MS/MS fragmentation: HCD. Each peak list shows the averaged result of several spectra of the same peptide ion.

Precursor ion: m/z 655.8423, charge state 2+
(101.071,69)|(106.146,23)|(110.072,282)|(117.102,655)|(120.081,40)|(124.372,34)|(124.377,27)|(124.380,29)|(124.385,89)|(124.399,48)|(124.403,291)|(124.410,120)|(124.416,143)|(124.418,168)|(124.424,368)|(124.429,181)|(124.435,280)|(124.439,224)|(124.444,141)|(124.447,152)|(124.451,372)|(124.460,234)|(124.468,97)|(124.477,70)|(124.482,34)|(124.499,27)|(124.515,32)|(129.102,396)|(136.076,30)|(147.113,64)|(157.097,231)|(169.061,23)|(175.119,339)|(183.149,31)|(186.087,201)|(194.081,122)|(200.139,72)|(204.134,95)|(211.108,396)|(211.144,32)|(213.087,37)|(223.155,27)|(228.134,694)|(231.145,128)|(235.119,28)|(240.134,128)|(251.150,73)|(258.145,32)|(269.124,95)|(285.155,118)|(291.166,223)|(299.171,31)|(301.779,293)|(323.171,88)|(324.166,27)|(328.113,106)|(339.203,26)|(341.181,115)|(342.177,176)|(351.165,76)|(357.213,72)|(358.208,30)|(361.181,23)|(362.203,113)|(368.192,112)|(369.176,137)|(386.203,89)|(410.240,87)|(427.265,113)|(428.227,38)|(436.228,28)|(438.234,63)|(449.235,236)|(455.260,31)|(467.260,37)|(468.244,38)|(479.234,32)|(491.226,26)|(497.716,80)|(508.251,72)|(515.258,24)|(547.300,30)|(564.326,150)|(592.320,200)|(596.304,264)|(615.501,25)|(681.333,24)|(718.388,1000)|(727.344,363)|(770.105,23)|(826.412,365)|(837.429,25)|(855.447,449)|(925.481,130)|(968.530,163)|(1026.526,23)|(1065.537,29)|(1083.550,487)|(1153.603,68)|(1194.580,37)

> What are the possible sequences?
VQGTVVMFSASGK
Confidence in the match: very strong

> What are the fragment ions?
228.134: b2+; 1083.550: y11+; 129.102: y1-H2O+; 211.108: b2-NH3+; 826.412: y8+; 727.344: y7+; 596.304: y6+; 449.235: y5+; 291.166: y3+; 369.176: b4-NH3+; 925.481: y9+; 240.134: internal-GTV-H2O; 285.155: b3+; 362.203: y4+; 368.192: b4-H2O+; 204.134: y2+; 386.203: b4+; 200.139: a2+; 357.213: internal-GTVV; 101.071: imm Q; 147.113: y1+; 120.081: imm F; 468.244: b5-NH3+; 1194.580: y12-NH3+; 467.260: b5-H2O+; 258.145: internal-GTV; 358.208: a4+; 1065.537: y11-H2O+; 1026.526: y10+

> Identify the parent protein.
Putative uncharacterized protein YbcY (ybcY, P77460), residues 181 to 193.

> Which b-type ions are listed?
b2, b3 and b4.

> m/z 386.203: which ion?
The signal at m/z 386.203 is annotated b4+: the first 4 residues (VQGT), charge 1+.

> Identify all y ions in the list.
y1, y2, y3, y4, y5, y6, y7, y8, y9, y10 and y11.